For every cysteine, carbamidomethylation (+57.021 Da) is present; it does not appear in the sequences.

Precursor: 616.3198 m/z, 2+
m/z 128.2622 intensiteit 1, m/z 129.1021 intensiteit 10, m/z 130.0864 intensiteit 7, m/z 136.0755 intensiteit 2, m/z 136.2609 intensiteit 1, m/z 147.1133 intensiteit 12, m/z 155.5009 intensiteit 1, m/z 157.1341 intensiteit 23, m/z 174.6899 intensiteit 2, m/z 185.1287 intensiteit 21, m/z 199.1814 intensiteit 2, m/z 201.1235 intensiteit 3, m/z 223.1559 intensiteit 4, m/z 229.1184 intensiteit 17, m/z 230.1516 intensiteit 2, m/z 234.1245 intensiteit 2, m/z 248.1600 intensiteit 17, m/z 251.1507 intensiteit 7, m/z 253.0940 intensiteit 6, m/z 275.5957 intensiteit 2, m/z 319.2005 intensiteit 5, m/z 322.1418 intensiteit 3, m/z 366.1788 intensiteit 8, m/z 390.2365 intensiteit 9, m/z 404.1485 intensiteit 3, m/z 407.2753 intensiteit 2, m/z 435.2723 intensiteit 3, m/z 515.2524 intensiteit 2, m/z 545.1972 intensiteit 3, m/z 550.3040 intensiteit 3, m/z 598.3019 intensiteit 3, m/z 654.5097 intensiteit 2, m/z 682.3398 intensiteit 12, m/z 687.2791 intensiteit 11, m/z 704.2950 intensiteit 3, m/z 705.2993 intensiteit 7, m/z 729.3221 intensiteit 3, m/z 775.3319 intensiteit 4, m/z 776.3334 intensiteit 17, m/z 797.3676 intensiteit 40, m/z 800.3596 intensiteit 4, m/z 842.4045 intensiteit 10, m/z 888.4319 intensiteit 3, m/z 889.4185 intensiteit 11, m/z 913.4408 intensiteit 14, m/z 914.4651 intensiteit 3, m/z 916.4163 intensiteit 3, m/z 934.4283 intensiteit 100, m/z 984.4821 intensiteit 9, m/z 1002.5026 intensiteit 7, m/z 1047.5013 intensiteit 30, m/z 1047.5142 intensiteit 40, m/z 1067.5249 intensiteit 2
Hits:
- AILHDYEAATK (99%)
Modifications: none; Theoretical neutral mass: 1230.6245 Da; Precursor mass error: +0.5 ppm; Intensity explained: 72%; Bonds covered: 8 of 10; Taxon: Trichoplusia ni; Residues the ladder does not order: A1-I2, Y6-E7
Identified fragments: 147.1133 is y1, 248.1600 is y2, 319.2005 is y3, 390.2365 is y4, 682.3398 is y6, 797.3676 is y7, 934.4283 is y8, 1047.5142 is y9, 185.1287 is b2, 435.2723 is b4, 550.3040 is b5, 842.4045 is b7, 913.4408 is b8, 984.4821 is b9, 129.1021 is y1-H2O, 130.0864 is y1-NH3, 230.1516 is y2-H2O, 916.4163 is y8-H2O, 515.2524 is y9-H2O(2+), 1067.5249 is b10-H2O, 157.1341 is a2, 407.2753 is a4, 223.1559 is internal LH-CO, 251.1507 is internal LH, 253.0940 is internal HD, 366.1788 is internal LHD, 545.1972 is internal HDYE, 136.0755 is immonium Y

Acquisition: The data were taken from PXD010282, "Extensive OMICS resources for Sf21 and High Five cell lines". The study's record names Spodoptera frugiperda and Trichoplusia ni. Experimental condition: strain: High Five; material: cells; extract: tryptic peptides, high pH reversed-phase prefractionated; method: MaxQuant Andromeda peak list, HCD FTMS. Digestion was done with trypsin. Peaks come from MaxQuant's processed lists, in which most multiply charged fragments are given as 1+.